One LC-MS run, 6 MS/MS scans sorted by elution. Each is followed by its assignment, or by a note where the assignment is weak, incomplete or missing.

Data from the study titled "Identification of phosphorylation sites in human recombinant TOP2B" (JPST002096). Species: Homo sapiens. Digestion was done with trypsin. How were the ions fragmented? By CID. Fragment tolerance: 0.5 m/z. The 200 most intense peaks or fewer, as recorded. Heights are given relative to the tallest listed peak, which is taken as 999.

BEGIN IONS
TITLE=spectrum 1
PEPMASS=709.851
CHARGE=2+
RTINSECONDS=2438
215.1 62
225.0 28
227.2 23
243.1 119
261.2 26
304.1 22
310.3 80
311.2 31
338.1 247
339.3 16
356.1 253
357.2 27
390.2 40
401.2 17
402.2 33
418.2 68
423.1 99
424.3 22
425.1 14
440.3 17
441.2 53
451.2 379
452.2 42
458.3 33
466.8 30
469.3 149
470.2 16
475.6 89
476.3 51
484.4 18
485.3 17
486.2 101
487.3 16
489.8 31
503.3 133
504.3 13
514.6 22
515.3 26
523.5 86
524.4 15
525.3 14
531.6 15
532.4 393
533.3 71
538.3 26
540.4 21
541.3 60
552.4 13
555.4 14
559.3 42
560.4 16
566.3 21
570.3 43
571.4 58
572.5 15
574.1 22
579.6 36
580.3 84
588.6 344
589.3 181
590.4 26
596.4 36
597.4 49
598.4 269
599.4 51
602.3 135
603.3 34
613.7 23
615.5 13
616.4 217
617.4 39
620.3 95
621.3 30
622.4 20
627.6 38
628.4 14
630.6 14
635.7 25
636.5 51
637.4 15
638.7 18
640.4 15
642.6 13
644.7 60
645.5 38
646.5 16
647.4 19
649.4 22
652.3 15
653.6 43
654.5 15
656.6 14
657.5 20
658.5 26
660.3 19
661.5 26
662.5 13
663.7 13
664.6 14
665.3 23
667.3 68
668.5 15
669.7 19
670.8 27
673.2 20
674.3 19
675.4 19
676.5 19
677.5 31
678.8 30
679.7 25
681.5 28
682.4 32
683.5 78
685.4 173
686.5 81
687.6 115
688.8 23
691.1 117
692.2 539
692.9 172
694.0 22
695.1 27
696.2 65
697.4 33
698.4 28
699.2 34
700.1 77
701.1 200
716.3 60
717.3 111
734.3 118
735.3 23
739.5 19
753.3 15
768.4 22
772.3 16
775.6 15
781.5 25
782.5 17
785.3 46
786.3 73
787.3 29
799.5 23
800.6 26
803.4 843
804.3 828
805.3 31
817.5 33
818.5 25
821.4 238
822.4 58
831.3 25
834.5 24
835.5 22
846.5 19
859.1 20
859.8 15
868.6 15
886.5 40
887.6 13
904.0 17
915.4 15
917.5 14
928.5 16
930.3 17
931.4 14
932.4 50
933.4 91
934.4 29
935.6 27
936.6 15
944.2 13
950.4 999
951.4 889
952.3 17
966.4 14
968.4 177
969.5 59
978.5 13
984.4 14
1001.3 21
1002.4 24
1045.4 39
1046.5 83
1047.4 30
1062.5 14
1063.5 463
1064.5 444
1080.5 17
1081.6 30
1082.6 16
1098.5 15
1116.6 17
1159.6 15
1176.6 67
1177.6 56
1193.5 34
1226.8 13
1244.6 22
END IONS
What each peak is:
| m/z | ion |
|---|---|
| 304.1 | y(2) +ER |
| 418.2 | y(3) +N |
| 620.3 | y(5) +SD |
| 734.3 | y(6) +N |
| 803.4 | y(7) +S(-18.01) |
| 950.4 | y(8) +F |
| 1063.5 | y(9) +L |
| 532.4 | y(9)^2 |
| 1176.6 | y(10) +I |
| 243.1 | b(2) +EL |
| 356.1 | b(3) +I |
| 469.3 | b(4) +L |
| 616.4 | b(5) +F |
| 685.4 | b(6) +S(-18.01) |
| 886.5 | b(8) +NS |
| 1244.6 | b(11) +DNE |
| 515.3 | y(4)-H2O |
| 602.3 | y(5)-H2O |
| 716.3 | y(6)-H2O |
| 717.3 | y(6)-NH3 |
| 785.3 | y(7)-H2O |
| 786.3 | y(7)-NH3 |
| 932.4 | y(8)-H2O |
| 933.4 | y(8)-NH3 |
| 1045.4 | y(9)-H2O |
| 1046.5 | y(9)-NH3 |
| 225.0 | b(2)-H2O |
| 338.1 | b(3)-H2O |
| 451.2 | b(4)-H2O |
| 598.4 | b(5)-H2O |
| 215.1 | a(2) |
| 701.1 | precursor-H2O^2 |
| 357.2 | b(3) isotope |
| 452.2 | b(4)-H2O isotope |
| 470.2 | b(4) isotope |
| 599.4 | b(5)-H2O isotope |
| 617.4 | b(5) isotope |
| 621.3 | y(5) isotope |
| 686.5 | b(6) isotope |
| 735.3 | y(6) isotope |
| 787.3 | y(7)-NH3 isotope |
| 887.6 | b(8) isotope |
| 934.4 | y(8)-NH3 isotope |
| 1047.4 | y(9)-NH3 isotope |
| 1177.6 | y(10) isotope |
Proposed sequence: ELILFS(-18.01)NSDNER - 60%; alternatively ELILFSNS(-18.01)DNER - 30%
The fragments leave the site open.

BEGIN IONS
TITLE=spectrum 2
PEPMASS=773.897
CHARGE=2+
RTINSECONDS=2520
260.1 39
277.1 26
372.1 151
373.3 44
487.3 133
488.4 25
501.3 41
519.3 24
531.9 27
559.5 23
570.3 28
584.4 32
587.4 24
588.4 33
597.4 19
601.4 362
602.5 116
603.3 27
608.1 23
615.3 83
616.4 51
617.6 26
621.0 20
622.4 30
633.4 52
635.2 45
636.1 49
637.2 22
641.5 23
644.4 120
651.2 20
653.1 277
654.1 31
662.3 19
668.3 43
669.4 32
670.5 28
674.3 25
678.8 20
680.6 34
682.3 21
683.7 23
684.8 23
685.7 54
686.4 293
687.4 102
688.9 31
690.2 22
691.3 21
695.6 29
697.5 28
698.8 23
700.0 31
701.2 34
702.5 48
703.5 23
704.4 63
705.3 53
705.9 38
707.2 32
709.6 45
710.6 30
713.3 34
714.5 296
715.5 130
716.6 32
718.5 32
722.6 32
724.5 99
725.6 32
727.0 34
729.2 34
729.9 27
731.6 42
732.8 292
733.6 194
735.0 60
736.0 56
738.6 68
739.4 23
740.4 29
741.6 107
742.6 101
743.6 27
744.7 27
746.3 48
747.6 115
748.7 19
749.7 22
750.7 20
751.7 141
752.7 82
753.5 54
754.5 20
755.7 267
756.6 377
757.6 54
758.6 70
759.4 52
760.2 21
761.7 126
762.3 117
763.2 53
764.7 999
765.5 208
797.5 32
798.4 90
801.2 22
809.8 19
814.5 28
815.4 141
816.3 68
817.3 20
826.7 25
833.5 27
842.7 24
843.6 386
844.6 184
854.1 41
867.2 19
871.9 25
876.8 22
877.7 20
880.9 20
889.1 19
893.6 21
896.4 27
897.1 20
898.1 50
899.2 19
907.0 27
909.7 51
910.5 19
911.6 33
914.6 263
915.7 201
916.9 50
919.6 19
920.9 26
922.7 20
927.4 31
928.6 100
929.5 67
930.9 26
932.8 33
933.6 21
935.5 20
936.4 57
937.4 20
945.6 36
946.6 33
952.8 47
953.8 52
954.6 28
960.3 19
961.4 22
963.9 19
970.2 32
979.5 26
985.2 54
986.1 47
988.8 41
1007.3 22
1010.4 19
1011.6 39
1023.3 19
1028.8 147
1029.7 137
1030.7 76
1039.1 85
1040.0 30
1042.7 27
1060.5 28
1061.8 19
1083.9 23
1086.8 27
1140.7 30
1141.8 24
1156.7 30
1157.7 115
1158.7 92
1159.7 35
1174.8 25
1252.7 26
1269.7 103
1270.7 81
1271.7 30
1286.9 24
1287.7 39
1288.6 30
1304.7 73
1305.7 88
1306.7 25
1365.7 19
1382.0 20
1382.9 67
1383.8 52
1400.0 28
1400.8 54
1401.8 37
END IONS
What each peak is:
| m/z | ion |
|---|---|
| 487.3 | y(4) |
| 601.4 | y(5) +N |
| 714.5 | y(6) +I |
| 843.6 | y(7) +E |
| 914.6 | y(8) +A |
| 1305.7 | y(11) +M(+15.99)EN(+0.98) |
| 704.4 | b(6) |
| 1060.5 | b(9) +EIN |
| 584.4 | y(5)-NH3 |
| 697.5 | y(6)-NH3 |
| 1011.6 | y(9)-H2O |
| 1140.7 | y(10)-H2O |
| 372.1 | b(3)-NH3 |
| 501.3 | b(4)-NH3 |
| 615.3 | b(5)-H2O |
| 686.4 | b(6)-H2O |
| 815.4 | b(7)-H2O |
| 928.6 | b(8)-H2O |
| 1269.7 | b(11)-H2O |
| 764.7 | precursor-H2O^2 |
| 488.4 | y(4) isotope |
| 602.5 | y(5) isotope |
| 715.5 | y(6) isotope |
| 816.3 | b(7)-H2O isotope |
| 844.6 | y(7) isotope |
| 1141.8 | y(10)-H2O isotope |
| 1270.7 | b(11)-H2O isotope |
| 1306.7 | y(11) isotope |
Proposed sequence: QIM(+15.99)EN(+0.98)AEINNIIK - 70%; alternatively Q(+0.98)IM(+15.99)ENAEINNIIK - 30%
The fragments leave the site open.

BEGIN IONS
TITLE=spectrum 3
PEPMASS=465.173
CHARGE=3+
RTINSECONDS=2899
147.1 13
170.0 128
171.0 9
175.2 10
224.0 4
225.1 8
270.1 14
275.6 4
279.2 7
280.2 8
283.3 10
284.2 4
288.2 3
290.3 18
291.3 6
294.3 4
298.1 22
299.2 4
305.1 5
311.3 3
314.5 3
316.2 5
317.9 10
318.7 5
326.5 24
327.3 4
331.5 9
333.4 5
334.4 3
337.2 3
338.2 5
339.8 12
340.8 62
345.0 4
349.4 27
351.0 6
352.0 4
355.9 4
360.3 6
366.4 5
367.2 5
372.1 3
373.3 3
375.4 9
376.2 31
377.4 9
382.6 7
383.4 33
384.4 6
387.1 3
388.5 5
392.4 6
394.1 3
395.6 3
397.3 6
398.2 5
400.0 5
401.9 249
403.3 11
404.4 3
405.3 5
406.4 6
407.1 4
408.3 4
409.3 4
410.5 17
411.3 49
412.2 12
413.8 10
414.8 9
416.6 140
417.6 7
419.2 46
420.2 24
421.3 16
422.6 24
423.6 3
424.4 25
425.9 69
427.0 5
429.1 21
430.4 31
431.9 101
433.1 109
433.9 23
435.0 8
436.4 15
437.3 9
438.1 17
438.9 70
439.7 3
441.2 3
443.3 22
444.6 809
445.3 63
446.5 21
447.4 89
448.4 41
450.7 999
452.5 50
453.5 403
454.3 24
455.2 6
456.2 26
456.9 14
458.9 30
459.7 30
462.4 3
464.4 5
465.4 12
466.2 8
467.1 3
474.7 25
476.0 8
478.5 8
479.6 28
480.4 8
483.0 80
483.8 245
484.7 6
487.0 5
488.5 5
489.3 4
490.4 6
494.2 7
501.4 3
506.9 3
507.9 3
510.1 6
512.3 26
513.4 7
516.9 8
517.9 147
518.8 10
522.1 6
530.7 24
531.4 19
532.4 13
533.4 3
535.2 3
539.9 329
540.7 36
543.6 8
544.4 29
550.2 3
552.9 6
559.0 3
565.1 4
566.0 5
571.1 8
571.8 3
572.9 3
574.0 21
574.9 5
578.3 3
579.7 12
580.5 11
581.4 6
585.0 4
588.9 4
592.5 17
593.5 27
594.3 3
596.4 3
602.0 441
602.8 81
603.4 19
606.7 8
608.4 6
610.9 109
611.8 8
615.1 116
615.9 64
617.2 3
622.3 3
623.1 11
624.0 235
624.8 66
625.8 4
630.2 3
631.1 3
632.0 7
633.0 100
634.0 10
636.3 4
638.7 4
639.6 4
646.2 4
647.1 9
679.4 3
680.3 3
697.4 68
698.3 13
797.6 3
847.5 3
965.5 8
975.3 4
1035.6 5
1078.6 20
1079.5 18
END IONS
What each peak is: no assignments
Proposed sequence: no peptide assigned

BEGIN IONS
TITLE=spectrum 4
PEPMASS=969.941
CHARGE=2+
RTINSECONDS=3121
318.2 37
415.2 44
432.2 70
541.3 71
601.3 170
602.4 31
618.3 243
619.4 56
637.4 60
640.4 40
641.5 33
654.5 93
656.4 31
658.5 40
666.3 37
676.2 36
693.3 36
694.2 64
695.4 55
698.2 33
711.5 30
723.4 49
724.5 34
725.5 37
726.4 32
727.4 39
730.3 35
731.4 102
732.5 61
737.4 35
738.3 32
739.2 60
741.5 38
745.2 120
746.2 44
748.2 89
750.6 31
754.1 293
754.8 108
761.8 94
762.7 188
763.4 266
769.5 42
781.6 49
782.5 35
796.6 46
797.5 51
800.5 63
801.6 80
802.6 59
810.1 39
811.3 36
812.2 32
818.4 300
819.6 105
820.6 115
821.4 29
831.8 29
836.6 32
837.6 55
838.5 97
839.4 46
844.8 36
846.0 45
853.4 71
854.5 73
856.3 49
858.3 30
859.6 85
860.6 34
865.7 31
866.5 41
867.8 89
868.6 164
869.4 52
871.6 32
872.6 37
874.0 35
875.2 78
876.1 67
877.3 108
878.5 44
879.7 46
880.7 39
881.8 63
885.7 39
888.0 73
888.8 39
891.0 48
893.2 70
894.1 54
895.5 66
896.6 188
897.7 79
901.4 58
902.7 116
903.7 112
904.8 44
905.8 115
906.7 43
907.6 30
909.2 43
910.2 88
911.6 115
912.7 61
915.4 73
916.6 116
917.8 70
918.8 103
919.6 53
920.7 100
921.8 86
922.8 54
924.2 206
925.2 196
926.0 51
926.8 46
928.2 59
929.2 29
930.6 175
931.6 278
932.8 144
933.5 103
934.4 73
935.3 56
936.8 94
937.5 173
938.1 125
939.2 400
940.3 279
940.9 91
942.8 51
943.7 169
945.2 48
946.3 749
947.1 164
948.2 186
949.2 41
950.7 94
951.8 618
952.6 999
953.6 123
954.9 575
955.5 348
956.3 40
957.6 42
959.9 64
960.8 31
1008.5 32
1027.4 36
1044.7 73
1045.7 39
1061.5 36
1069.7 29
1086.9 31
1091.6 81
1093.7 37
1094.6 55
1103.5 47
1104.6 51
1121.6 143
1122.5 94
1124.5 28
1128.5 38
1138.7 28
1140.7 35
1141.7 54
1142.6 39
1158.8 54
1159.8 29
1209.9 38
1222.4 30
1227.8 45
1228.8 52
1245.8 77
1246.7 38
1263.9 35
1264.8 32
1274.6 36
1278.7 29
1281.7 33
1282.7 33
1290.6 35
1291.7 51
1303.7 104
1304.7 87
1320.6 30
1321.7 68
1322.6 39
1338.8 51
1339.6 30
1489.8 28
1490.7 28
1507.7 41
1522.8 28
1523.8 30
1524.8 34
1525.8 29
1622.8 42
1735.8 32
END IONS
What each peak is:
| m/z | ion |
|---|---|
| 318.2 | y(3) +NGK |
| 432.2 | y(4) +N |
| 618.3 | y(5) +W |
| 731.4 | y(6) +I |
| 818.4 | y(7) +S |
| 931.6 | y(8) +I |
| 1044.7 | y(9) +I |
| 1158.8 | y(10) +N |
| 820.6 | y(14)^2 |
| 920.7 | y(16)^2 +SI |
| 694.2 | b(6) |
| 895.5 | b(8) +SN |
| 1008.5 | b(9) +I |
| 1121.6 | b(10) +I |
| 1321.7 | b(12) +SI |
| 601.3 | y(5)-NH3 |
| 911.6 | y(16)-H2O^2 |
| 676.2 | b(6)-H2O |
| 763.4 | b(7)-H2O |
| 877.3 | b(8)-H2O |
| 1103.5 | b(10)-H2O |
| 1104.6 | b(10)-NH3 |
| 1303.7 | b(12)-H2O |
| 666.3 | a(6) |
| 602.4 | y(5)-NH3 isotope |
| 619.4 | y(5) isotope |
| 732.5 | y(6) isotope |
| 819.6 | y(7) isotope |
| 1045.7 | y(9) isotope |
| 1122.5 | b(10) isotope |
| 1159.8 | y(10) isotope |
| 1304.7 | b(12)-H2O isotope |
| 1322.6 | b(12) isotope |
Proposed sequence: VSIDPESNIISIWNNGK with an iron(III) ion in place of three protons (+52.911 Da) (unlocalised) - 90%

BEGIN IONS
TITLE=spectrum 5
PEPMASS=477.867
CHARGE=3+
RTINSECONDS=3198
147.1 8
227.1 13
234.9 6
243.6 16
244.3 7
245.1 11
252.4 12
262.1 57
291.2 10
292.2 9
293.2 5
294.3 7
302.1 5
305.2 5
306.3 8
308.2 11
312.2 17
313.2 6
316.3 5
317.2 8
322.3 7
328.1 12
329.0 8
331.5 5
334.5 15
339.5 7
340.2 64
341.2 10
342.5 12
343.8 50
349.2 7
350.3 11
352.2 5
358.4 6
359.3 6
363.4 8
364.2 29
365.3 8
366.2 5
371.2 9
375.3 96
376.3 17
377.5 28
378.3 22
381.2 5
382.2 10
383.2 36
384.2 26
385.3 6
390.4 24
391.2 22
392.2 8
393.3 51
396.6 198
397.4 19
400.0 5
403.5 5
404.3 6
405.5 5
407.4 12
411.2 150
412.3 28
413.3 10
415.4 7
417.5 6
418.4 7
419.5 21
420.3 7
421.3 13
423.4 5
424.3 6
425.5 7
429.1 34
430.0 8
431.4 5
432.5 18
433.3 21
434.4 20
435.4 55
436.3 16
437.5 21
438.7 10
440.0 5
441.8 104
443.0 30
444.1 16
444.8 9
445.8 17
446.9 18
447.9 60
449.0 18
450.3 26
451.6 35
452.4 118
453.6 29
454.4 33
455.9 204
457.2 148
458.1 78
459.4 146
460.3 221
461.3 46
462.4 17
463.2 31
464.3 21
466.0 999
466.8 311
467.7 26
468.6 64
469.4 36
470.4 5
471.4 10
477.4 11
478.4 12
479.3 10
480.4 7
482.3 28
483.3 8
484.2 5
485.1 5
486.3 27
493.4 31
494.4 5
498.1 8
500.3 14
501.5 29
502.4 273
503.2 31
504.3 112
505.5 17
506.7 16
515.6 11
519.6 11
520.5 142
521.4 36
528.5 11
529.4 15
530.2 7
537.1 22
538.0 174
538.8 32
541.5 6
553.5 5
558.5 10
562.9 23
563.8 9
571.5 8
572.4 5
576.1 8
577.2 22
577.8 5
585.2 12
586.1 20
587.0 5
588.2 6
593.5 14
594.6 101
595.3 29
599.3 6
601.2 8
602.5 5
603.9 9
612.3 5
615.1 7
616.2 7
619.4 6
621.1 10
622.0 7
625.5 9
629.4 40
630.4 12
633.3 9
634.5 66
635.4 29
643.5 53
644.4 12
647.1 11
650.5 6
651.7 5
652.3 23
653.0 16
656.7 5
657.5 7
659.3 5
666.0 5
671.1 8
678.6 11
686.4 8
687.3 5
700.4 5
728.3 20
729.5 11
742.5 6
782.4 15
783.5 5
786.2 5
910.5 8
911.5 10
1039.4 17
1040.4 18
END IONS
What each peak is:
| m/z | ion |
|---|---|
| 262.1 | y(2) +DK |
| 375.3 | y(3) +L |
| 504.3 | y(4) +E |
| 393.3 | y(6)^2 +VE(+52.91) |
| 502.4 | y(8)^2 +AF |
| 538.0 | y(9)^2 +A |
| 594.6 | y(10)^2 +L |
| 429.1 | b(4) |
| 486.3 | y(4)-H2O |
| 340.2 | b(3)-H2O |
| 411.2 | b(4)-H2O |
| 482.3 | b(5)-H2O |
| 455.9 | b(8)-H2O^2 |
| 520.5 | b(9)-H2O^2 |
| 376.3 | y(3) isotope |
| 412.3 | b(4)-H2O isotope |
| 430.0 | b(4) isotope |
| 483.3 | b(5)-H2O isotope |
| 505.5 | y(4) isotope |
Proposed sequence: EDLAAFVEELDK with an iron(III) ion in place of three protons (+52.911 Da); the site is not settled - 90%

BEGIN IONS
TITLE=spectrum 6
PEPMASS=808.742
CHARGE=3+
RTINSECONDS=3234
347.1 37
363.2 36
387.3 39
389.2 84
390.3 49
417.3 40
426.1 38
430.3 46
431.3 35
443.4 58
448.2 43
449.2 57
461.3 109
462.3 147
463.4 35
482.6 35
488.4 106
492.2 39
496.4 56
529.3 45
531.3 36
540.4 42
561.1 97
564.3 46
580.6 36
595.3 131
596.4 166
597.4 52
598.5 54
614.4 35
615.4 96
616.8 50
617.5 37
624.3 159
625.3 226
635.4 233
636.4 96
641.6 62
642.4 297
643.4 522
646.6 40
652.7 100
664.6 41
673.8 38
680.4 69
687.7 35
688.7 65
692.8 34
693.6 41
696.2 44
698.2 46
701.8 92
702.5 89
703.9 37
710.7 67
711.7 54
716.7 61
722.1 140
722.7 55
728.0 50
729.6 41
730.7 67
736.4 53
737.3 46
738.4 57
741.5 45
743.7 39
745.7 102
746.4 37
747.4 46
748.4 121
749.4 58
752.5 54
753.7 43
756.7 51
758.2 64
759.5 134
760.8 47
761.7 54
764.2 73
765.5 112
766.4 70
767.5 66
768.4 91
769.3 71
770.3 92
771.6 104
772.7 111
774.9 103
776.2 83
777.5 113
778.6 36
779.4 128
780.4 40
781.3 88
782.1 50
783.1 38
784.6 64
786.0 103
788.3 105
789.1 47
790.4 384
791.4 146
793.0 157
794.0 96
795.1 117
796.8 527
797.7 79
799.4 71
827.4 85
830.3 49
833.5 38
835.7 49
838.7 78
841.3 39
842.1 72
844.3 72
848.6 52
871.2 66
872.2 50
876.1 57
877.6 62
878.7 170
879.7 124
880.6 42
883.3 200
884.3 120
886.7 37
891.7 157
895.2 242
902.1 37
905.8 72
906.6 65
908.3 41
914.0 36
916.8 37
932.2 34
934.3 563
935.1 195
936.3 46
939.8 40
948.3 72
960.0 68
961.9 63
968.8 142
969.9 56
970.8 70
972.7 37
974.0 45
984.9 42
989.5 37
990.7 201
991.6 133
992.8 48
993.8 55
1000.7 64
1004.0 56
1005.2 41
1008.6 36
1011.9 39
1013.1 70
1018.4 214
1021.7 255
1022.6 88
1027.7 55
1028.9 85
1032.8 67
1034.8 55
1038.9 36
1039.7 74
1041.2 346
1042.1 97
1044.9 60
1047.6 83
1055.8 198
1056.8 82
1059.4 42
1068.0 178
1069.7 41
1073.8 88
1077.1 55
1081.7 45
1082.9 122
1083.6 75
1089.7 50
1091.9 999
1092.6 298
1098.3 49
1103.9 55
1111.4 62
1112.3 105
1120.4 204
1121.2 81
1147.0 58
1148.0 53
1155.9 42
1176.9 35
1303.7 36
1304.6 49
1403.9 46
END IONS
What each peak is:
| m/z | ion |
|---|---|
| 389.2 | y(3) +VDR |
| 488.4 | y(4) +V |
| 635.4 | y(5) +F |
| 748.4 | y(6) +I |
| 934.3 | y(8) +GE |
| 1021.7 | y(9) +S |
| 1120.4 | y(10) +V |
| 596.4 | y(11)^2 +A |
| 529.3 | b(5) |
| 642.4 | b(6) +L |
| 827.4 | b(8) +GQ |
| 1304.6 | b(12) |
| 702.5 | b(13)^2 +V |
| 1018.4 | b(19)^2 |
| 790.4 | y(14)-H2O^2 |
| 624.3 | b(6)-H2O |
| 625.3 | b(6)-NH3 |
| 1068.0 | b(20)^2 or y(19)-H2O^2 |
| 636.4 | y(5) isotope |
| 749.4 | y(6) isotope |
| 935.1 | y(8) isotope |
| 1022.6 | y(9) isotope |
| 1121.2 | y(10) isotope |
Proposed sequence: GTIQELGQNQ(+0.98)YAVSGEIFVVDR - 55%; alternatively GTIQELGQN(+0.98)QYAVSGEIFVVDR - 40%
The fragments leave the site open.